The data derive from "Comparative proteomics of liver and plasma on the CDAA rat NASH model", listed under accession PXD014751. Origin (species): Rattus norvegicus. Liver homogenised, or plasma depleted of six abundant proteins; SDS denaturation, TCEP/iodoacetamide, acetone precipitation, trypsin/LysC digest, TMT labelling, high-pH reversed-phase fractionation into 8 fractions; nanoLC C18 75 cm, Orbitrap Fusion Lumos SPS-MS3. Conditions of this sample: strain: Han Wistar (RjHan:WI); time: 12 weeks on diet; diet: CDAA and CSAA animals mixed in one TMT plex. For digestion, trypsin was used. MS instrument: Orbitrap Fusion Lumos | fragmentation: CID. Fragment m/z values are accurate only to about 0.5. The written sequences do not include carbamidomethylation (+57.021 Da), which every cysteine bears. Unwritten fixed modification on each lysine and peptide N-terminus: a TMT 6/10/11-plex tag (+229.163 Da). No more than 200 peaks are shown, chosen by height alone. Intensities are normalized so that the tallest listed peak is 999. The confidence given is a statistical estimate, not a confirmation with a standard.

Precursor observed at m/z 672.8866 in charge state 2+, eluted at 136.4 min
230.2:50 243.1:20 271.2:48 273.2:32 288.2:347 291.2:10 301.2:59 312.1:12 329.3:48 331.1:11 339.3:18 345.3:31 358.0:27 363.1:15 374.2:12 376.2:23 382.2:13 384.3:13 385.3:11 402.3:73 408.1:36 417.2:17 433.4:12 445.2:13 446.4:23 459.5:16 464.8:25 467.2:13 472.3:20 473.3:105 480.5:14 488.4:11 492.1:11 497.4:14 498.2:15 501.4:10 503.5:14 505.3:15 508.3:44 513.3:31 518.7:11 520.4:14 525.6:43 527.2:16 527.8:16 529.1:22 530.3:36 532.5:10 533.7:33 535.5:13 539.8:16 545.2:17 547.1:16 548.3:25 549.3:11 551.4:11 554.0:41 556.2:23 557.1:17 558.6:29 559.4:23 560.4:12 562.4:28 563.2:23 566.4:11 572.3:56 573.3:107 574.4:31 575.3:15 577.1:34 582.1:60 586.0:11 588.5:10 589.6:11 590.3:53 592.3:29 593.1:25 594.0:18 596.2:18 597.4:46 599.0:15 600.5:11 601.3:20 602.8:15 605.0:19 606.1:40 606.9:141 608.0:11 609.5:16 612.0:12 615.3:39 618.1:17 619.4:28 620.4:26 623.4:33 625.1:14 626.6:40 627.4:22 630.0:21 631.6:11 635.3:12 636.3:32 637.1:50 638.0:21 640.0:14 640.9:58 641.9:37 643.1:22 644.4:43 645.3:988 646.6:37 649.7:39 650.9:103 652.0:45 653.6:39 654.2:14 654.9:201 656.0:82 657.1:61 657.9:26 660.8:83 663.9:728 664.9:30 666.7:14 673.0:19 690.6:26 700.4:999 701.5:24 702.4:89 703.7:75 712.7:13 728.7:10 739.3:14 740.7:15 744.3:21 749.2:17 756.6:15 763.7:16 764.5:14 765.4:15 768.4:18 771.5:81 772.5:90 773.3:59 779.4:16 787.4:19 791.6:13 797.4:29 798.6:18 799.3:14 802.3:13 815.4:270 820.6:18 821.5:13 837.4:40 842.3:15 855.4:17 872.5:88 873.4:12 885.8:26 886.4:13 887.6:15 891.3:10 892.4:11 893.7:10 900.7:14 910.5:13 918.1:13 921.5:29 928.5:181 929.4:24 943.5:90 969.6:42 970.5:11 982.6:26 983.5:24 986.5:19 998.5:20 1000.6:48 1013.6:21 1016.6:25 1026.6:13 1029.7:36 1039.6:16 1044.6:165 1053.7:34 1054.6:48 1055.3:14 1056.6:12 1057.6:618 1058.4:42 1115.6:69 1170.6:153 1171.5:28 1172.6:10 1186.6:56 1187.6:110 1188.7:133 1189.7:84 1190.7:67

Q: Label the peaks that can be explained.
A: 288.2 y2 +LR | 700.4 y6 | 872.5 y8 +GD | 943.5 y9 +A | 1044.6 y10 +T | 301.2 b1 +A | 402.3 b2 +T | 473.3 b3 +A | 645.3 b5 +GD | 702.4 b6 +G | 928.5 b8 +LI | 1057.6 b9 +E | 1170.6 b10 +L | 273.2 a1 | 815.4 y7 or b7 | 663.9 p-H2O²⁺ | 701.5 y6 13C | 873.4 y8 13C | 929.4 b8 13C | 1058.4 b9 13C | 1171.5 b10 13C

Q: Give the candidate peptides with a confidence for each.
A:
1. ATAGDGLIELR - 0.99

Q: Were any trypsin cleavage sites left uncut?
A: No.